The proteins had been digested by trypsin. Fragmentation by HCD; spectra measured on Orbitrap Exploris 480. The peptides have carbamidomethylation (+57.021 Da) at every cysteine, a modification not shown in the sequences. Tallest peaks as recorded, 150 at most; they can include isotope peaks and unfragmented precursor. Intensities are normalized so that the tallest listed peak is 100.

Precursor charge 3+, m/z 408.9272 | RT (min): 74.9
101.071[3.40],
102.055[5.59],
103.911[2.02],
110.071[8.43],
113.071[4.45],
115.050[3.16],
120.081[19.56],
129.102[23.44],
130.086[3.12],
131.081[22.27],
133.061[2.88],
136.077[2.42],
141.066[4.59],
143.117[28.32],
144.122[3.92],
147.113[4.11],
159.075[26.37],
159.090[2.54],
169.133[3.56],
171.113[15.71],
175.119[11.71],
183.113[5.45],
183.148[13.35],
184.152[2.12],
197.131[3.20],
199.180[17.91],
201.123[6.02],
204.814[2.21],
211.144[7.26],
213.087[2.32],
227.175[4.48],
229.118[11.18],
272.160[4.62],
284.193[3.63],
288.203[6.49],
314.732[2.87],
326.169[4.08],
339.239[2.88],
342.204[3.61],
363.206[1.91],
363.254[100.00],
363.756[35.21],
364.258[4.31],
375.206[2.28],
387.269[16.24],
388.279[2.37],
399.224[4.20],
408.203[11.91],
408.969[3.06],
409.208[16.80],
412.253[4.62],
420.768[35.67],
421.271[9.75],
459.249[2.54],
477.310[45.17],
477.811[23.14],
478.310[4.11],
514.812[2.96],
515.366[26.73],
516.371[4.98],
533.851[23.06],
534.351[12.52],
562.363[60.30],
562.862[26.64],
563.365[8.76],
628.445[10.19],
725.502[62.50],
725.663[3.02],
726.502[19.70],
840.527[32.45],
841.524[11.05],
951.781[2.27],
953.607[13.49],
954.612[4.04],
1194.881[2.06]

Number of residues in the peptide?
The peptide is 11 residues long.

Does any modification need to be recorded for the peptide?
No, none to report.

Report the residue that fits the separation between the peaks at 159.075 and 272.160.
The gap comes to 113.085. The residue that fits is leucine or isoleucine (L/I), residue mass 113.084.

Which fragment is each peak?
363.254: y6(2+) | 725.502: y6 | 562.363: y10(2+) | 477.310: y8(2+) | 420.768: y7(2+) | 363.756: y6(2+) 13C | 840.527: y7 | 143.117: int(GI-CO) | 515.366: y4 | 562.862: y10(2+) 13C | 159.075: b2 | 477.811: y8(2+) 13C | 533.851: y9(2+) | 131.081: a2 | 726.502: y6 13C | 199.180: int(II-CO) | 387.269: y3 | 171.113: int(GI) | 953.607: y8 | 183.148: int(PL-CO) | 534.351: y9(2+) 13C | 175.119: y1 | 229.118: int(ID) | 841.524: y7 13C | 628.445: y5 | 421.271: y7(2+) 13C | 563.365: y10(2+) 13C2 | 211.144: int(PL) | 288.203: y2 | 201.123: int(ID-CO) | 516.371: y4 13C | 272.160: b3 | 412.253: y7-NH3(2+) | 141.066: b2-H2O | 227.175: int(II) | 364.258: y6(2+) 13C2 | 399.224: int(GIID) | 478.310: y8(2+) 13C2 | 326.169: int(IDP) | 954.612: y8 13C | 144.122: int(GI-CO) 13C | 342.204: int(IID) | 339.239: int(PLK) | 314.732: y5(2+) | 213.087: int(DP) | 184.152: int(PL-CO) 13C

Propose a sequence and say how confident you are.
{"TGIIDPLKVIR": 0.99}

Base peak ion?
What appears at m/z 363.254 is y6(2+), namely the last 6 residues (PLKVIR), charge 2+.

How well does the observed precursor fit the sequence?
Calc. m/z 408.9273, error -0.3 ppm.